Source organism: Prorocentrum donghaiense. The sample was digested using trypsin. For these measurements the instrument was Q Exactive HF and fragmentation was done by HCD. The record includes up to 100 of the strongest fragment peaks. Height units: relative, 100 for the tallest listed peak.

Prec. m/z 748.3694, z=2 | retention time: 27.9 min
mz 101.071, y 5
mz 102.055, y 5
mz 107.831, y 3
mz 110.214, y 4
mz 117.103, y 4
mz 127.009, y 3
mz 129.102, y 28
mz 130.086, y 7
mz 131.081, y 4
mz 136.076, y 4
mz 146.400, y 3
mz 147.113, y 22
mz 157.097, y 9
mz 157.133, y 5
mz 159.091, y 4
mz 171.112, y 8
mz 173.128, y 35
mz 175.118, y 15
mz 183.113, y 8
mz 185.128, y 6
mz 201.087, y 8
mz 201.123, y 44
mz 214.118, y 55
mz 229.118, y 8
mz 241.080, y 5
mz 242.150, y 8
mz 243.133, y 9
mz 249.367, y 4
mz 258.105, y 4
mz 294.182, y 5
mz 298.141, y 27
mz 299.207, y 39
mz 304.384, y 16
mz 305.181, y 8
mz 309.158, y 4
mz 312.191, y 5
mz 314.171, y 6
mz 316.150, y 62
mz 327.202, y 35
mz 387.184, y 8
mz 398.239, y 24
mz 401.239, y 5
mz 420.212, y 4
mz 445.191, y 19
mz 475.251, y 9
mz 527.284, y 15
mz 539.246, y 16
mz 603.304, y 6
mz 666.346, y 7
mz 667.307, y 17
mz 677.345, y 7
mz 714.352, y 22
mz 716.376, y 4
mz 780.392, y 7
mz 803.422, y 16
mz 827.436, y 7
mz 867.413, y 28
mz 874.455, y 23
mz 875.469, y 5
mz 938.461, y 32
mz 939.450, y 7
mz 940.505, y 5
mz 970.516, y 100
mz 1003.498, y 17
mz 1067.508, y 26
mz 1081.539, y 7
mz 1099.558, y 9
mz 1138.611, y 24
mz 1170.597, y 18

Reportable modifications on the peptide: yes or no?
Yes, it carries oxidation on M11.

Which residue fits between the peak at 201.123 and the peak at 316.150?
Here the gap is 115.027, a match for aspartate (D) with its residue mass of 115.027.

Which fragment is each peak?
y1 +K at 147.11; y3 +SA at 305.18; y5 +SM(ox) at 539.25; y6 +Q at 667.31; y7 +I at 780.39; y9 +AS at 938.46; y10 +E at 1067.51; b2 +IS at 201.12; b3 +D at 316.15; y1-H2O at 129.10; y1-NH3 at 130.09; y5-CH4SO at 475.25; y6-CH4SO at 603.30; y8-CH4SO at 803.42; y10-CH4SO at 1003.50; b2-H2O at 183.11; b3-H2O at 298.14; a2 at 173.13; int. LEA at 314.17; int. SDLE at 445.19; Q immonium at 101.07; E immonium at 102.06

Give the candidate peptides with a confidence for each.
ISDLEASIQSM(ox)SAK, 0.99